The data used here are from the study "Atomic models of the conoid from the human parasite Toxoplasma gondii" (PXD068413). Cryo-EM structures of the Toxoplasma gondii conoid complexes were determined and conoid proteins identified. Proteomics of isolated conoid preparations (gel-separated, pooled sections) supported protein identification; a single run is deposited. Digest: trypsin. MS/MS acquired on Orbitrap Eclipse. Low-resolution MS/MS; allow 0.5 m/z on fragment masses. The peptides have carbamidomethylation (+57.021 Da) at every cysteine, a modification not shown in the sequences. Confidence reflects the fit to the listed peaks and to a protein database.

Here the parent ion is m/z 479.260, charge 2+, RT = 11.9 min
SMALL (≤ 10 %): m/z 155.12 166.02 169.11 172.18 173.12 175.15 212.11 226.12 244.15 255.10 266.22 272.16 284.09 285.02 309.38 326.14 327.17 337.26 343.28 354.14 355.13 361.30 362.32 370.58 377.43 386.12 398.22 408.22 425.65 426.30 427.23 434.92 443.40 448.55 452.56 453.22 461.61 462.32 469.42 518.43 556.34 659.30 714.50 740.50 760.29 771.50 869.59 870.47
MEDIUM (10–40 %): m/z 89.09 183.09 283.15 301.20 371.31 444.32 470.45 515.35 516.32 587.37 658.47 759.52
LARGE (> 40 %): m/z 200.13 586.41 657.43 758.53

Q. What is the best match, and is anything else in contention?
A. {"GAATALGSGPR": "very high, 99%"}

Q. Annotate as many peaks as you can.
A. 758.53 (y8) | 586.41 (y6) | 657.43 (y7) | 200.13 (b3) | 759.52 (y8 iso1) | 183.09 (b3-NH3) | 587.37 (y6 iso1) | 470.45 (precursor-H2O²⁺) | 283.15 (b4-H2O) | 658.47 (y7 iso1) | 301.20 (b4) | 255.10 (y2-NH3) | 175.15 (y1) | 272.16 (y2) | 354.14 (b5-H2O) | 740.50 (y8-H2O) | 398.22 (y4-H2O) | 172.18 (a3)

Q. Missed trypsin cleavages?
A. Zero missed sites.